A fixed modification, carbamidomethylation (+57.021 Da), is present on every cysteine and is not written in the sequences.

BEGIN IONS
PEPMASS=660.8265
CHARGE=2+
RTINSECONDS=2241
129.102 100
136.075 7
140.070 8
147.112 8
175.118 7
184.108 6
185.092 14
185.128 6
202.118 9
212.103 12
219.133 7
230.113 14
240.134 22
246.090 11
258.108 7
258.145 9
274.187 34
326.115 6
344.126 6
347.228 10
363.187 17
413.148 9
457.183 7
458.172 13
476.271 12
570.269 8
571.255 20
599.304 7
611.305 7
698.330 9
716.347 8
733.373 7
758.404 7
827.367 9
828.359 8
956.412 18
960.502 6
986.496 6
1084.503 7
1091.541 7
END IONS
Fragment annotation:
y_2: 219.133
y_3: 347.228
y_4: 476.271
y_6: 733.373
y_8: 960.502
y_9: 1091.541
b_2: 230.113
b_6: 716.347
b_2-H2O: 212.103
b_3-NH3: 344.126
b_4-H2O: 457.183
b_4-NH3: 458.172
b_5-H2O: 570.269
b_5-NH3: 571.255
b_6-H2O: 698.330
b_7-H2O: 827.367
b_7-NH3: 828.359
b_8-H2O: 956.412
b_9-H2O: 1084.503
b_10-H2O 2+: 599.304
a_2: 202.118
int. EK-H2O: 240.134
int. MN: 246.090
int. QE: 258.108
int. EK: 258.145
Potential peptides:
1. QTMNIQEEKIS [99%]
Modified residues: none
Precursor error: -0.5 ppm
Share of listed intensity explained: 51%
From protein: Electron transfer flavoprotein, alpha subunit (Ferpe_1162, H9UCL8)
Location: 324-334
Residues whose order the peaks leave open: Q1-T2, N4-I5, I10-S11

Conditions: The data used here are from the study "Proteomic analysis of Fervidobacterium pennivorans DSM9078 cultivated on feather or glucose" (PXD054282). Sample: Fervidobacterium pennivorans DSM 9078. Sample conditions: strain: DSM 9078; genome: CP003260. The protease used was trypsin. Source instrument: Orbitrap Exploris 480.